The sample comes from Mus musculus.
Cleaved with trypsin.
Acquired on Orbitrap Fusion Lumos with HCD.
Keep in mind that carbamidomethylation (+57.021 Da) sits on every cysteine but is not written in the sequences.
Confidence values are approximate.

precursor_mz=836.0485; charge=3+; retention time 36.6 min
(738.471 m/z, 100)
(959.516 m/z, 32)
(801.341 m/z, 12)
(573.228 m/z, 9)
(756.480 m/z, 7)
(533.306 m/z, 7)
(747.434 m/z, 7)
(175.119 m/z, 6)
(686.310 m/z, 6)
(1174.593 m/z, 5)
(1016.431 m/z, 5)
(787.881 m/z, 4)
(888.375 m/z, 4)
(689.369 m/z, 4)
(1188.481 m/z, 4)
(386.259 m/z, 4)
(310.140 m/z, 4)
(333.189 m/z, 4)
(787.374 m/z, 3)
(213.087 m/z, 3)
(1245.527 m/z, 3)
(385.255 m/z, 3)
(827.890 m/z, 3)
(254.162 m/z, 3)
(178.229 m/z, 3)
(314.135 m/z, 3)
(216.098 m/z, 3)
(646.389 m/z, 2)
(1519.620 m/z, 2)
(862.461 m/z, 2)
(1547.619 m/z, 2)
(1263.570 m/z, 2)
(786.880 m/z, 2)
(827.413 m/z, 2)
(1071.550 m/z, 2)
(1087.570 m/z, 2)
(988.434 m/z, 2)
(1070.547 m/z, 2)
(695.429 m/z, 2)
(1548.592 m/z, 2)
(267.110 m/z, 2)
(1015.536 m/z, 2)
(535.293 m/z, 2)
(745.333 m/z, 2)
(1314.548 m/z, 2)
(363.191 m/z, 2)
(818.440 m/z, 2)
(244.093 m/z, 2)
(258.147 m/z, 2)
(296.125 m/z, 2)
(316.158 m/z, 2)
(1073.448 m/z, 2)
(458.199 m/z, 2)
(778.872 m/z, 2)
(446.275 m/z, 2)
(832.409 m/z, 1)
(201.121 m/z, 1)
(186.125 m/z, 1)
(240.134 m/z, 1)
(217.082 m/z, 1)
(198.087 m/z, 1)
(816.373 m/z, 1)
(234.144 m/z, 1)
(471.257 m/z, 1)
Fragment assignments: y1 +R 175.119; y3 +AS 333.189; y4 +I 446.275; y5 +S 533.306; y6 +I 646.389; y7 +T 747.434; y8 +D 862.461; y9 +P 959.516; y10 +Q 1087.570; y11 +S 1174.593; b4 458.199; b5 +D 573.228; b6 +L 686.310; b7 +D 801.341; b8 +S 888.375; b9 +Q 1016.431; b10 +G 1073.448; b11 +D 1188.481; b15 1547.619; y3-NH3 316.158; y5-H2O^2 258.147; y9-H2O^2 471.257; y10-NH3 1070.547; y10-H2O^2 535.293; a9 988.434; a15 1519.620; internal-PDT-H2O 296.125; internal-PDT 314.135; y10-NH3 iso1 1071.550
Proposed peptide: RDGEDLDSQGDGSSQPDTISIASR, 99%
Mods: none | Calculated mass: 2505.1215 Da | Protein: Triple functional domain protein (Trio, Q0KL02) | Protein positions: 1620-1643 | Species: Mus musculus